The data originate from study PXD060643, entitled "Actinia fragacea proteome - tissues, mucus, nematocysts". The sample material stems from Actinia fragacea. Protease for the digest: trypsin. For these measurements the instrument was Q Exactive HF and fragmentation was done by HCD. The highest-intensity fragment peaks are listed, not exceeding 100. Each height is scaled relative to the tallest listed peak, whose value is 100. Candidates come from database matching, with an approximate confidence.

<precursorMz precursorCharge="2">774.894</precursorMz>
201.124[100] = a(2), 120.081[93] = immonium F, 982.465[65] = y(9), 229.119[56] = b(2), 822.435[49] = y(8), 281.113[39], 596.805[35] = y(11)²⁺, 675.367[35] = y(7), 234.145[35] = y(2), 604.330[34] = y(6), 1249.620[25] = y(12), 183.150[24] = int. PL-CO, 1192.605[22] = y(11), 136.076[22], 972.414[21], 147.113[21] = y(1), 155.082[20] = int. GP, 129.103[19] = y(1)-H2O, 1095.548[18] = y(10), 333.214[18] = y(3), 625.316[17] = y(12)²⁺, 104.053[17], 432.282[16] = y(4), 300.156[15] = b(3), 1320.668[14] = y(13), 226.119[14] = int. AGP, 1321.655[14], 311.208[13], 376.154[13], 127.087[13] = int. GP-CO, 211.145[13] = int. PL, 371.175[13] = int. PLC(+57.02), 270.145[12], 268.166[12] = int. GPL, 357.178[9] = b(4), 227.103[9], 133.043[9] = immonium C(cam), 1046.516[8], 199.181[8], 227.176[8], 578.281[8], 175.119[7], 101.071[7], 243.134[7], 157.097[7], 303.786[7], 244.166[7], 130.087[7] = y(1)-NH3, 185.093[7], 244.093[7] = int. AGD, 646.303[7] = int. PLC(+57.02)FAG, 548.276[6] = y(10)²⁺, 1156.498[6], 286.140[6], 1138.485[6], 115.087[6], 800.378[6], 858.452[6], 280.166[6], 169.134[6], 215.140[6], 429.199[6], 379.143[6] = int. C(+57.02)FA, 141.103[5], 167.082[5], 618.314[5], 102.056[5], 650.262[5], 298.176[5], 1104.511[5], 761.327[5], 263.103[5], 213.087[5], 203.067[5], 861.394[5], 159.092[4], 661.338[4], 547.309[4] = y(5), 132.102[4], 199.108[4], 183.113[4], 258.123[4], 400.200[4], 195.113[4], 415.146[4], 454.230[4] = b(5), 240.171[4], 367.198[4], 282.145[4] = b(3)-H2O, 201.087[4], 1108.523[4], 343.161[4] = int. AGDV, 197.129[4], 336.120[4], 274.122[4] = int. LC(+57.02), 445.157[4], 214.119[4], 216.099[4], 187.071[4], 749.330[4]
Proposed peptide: DIAGPLC(+57.02)FAGDVVSK
How sure: 99%
Runners-up: none found
PTMs: carbamidomethylation on C7
Molecular formula: C68H109N17O22S
Calculated mass: 1547.7654 Da
Share of listed intensity explained: 66%
Bonds covered: 13 of 14
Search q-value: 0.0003